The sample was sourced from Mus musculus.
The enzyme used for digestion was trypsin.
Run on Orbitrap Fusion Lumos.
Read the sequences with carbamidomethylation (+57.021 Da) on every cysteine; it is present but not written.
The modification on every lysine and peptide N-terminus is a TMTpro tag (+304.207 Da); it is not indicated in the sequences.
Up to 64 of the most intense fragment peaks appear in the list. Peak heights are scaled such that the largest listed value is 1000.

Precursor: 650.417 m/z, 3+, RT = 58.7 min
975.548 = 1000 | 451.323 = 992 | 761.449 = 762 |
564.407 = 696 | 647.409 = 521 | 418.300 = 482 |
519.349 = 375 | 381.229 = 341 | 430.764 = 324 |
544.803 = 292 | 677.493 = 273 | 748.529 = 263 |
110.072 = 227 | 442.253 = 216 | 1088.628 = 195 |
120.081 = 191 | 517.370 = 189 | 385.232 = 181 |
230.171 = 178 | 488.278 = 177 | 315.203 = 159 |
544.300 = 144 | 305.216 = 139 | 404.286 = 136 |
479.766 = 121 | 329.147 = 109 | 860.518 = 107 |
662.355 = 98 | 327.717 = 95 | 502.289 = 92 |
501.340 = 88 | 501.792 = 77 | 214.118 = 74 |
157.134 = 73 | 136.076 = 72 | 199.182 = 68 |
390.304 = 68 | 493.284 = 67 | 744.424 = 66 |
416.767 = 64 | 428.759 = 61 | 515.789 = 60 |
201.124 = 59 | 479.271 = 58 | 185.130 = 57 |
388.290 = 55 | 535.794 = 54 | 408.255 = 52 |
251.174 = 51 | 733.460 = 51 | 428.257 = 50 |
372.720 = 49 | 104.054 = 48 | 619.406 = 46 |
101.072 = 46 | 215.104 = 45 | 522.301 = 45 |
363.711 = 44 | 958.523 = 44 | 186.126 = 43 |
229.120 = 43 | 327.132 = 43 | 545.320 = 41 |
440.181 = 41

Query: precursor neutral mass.
1948.229 Da. Working: subtract the proton mass 1.00728 from the m/z, then multiply by 3.

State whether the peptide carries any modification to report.
None to report.

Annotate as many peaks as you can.
975.548 → b(6)
451.323 → y(1)
761.449 → b(4)
564.407 → y(2)
647.409 → b(3)
418.300 → b(1)
519.349 → b(2)
677.493 → y(3)
748.529 → y(4)
1088.628 → b(7)
305.216 → cleaved tag
329.147 → internal-NVD
860.518 → b(5)
501.340 → b(2)-H2O
214.118 → internal-NV
157.134 → internal-LA-CO
390.304 → a(1)
744.424 → b(4)-NH3
201.124 → internal-DL-CO
185.130 → internal-LA
733.460 → a(4)
101.072 → immonium Q
215.104 → internal-VD
958.523 → b(6)-NH3
186.126 → internal-NV-CO
229.120 → internal-DL

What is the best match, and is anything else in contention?
LTQNVDLLALLK
Confidence: secure

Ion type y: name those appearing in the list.
y1, y2, y3 and y4.

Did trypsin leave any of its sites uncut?
No site was missed.

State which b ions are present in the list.
b1, b2, b3, b4, b5, b6 and b7.

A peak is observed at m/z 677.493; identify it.
The peak at m/z 677.493 is y(3): the last 3 residues (LLK), charge 1+.